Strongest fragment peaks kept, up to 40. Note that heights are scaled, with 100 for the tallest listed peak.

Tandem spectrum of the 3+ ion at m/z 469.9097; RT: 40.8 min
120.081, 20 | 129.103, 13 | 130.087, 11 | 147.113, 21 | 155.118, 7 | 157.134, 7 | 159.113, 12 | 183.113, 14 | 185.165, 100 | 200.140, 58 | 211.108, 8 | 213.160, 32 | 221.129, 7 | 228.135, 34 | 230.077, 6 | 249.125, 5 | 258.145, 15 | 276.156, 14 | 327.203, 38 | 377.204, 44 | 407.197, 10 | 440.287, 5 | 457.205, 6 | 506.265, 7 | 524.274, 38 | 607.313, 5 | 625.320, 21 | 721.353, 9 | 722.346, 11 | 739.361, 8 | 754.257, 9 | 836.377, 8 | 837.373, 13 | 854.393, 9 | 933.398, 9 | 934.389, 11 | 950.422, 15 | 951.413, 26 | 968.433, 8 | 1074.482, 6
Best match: VINLNDNTFTEK
Match confidence: 0.99
Lower-ranked matches: none
Modified residues: none
Monoisotopic mass: 1406.7042 Da
Species: Homo sapiens
Marked peaks: 147.11 y(1), 276.16 y(2), 377.20 y(3), 524.27 y(4), 625.32 y(5), 739.36 y(6), 854.39 y(7), 968.43 y(8), 213.16 b(2), 327.20 b(3), 440.29 b(4), 129.10 y(1)-H2O, 130.09 y(1)-NH3, 258.15 y(2)-H2O, 506.27 y(4)-H2O, 607.31 y(5)-H2O, 721.35 y(6)-H2O, 836.38 y(7)-H2O, 950.42 y(8)-H2O, 951.41 y(8)-NH3, 185.17 a(2), 200.14 int. IN-CO, 221.13 int. TF-CO, 228.14 int. IN, 230.08 int. ND, 249.13 int. TF, 457.21 int. NLND, 120.08 imm F

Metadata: The biological material was derived from Homo sapiens. Enzymatic digestion was performed using trypsin. Frag. method: HCD.